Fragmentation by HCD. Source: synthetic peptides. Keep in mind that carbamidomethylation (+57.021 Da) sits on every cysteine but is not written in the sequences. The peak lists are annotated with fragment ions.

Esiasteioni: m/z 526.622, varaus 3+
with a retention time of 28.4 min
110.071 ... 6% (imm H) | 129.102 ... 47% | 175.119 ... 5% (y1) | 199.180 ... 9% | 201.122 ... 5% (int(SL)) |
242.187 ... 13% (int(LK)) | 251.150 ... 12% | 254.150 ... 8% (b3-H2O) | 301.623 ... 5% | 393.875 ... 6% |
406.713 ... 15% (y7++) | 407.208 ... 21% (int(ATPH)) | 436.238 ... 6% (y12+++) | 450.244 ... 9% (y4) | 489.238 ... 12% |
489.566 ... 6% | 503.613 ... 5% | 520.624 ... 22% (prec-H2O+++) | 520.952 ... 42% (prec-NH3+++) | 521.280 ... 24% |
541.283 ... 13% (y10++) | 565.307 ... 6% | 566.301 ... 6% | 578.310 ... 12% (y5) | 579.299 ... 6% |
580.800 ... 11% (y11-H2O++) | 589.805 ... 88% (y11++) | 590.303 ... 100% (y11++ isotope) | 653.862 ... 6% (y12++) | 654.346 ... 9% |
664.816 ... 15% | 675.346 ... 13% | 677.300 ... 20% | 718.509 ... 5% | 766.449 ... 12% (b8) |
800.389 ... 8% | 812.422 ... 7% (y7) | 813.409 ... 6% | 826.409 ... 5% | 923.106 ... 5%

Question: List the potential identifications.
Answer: ASLKPPATPHQGAFR
Estimated confidence: 99%